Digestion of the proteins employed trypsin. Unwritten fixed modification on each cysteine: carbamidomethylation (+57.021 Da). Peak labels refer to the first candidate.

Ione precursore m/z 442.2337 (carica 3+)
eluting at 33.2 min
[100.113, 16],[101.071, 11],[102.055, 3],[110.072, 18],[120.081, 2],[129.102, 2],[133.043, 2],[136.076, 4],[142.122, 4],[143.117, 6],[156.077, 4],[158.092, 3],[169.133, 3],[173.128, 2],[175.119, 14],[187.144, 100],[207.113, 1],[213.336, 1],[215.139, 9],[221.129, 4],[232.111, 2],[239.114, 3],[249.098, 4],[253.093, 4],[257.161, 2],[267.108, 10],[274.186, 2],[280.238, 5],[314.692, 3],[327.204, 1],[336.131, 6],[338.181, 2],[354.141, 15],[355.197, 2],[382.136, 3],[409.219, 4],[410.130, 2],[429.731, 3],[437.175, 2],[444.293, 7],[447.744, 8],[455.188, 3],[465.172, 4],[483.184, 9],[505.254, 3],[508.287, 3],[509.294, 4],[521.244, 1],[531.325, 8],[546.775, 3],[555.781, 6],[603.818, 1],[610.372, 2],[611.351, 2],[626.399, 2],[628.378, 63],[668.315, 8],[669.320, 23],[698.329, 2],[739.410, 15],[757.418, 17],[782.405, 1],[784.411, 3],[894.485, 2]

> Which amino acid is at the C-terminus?
R, that is, arginine.

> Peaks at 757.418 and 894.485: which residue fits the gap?
The residue matching the gap of 137.067 is histidine (H), residue mass 137.059.

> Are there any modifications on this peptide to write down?
The answer is no.

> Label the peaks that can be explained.
102.055 → immonium E
110.072 → immonium H
158.092 → y1-NH3
175.119 → y1
187.144 → a2
215.139 → b2
239.114 → HE-CO internal
249.098 → HE-H2O internal
253.093 → DH internal
257.161 → y2-NH3
267.108 → HE internal
274.186 → y2
314.692 → y6++
336.131 → TDH-H2O internal
354.141 → TDH internal
355.197 → PSGI internal
382.136 → DHE internal
444.293 → y4
447.744 → y8++
483.184 → TDHE internal
505.254 → y9++
531.325 → y5
546.775 → y10-H2O++
555.781 → y10++
610.372 → y6-H2O
611.351 → y6-NH3
628.378 → y6
739.410 → y7-H2O
757.418 → y7
894.485 → y8

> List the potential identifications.
#1 TLTDHEPSGIVR: very strong

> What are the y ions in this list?
y1, y2, y4, y5, y6, y7, y8, y9 and y10.